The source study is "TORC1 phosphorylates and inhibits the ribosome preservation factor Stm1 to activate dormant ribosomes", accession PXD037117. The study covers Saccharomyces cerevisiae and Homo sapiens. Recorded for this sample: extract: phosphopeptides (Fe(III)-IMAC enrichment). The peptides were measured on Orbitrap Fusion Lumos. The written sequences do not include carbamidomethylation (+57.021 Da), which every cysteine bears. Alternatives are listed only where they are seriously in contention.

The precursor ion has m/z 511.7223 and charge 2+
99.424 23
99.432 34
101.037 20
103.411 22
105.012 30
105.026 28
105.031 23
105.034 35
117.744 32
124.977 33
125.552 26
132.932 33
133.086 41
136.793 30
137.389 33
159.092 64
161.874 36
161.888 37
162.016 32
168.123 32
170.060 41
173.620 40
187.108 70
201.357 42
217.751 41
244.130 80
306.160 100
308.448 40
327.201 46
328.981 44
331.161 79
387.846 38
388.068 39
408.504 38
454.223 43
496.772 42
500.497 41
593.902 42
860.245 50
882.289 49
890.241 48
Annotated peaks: none made
Peptide: unknown